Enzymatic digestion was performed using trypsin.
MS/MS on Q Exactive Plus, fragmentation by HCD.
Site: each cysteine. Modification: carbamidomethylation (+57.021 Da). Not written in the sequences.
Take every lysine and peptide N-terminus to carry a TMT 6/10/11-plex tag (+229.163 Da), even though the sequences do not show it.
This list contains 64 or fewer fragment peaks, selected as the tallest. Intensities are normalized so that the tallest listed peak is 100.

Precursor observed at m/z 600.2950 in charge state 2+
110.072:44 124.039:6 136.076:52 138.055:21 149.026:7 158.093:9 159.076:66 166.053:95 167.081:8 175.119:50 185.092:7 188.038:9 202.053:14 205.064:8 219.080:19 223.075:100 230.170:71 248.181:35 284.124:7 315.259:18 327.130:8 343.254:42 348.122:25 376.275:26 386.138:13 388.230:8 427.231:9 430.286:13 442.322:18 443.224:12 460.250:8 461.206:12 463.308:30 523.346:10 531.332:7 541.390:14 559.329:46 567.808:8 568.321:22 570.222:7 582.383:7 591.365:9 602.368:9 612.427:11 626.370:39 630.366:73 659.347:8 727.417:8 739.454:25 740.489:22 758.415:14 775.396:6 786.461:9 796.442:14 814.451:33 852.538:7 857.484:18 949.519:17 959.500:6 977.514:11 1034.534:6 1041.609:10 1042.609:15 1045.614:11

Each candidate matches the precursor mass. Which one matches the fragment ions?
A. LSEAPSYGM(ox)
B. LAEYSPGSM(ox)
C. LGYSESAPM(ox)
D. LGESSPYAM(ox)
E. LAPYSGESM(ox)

A = LSEAPSYGM(ox).

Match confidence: very high
Explained peaks: 136.076 [imm Y], 159.076 [y2-CH4SO], 166.053 [y1], 205.064 [y2-H2O], 223.075 [y2], 230.170 [whole tag], 315.259 [a1], 343.254 [b1], 386.138 [y3], 430.286 [b2], 531.332 [a3], 559.329 [b3], 570.222 [y5], 602.368 [a4], 630.366 [b4], 727.417 [b5], 786.461 [a6], 796.442 [b6-H2O], 814.451 [b6], 949.519 [a7], 959.500 [b7-H2O], 977.514 [b7], 1034.534 [b8]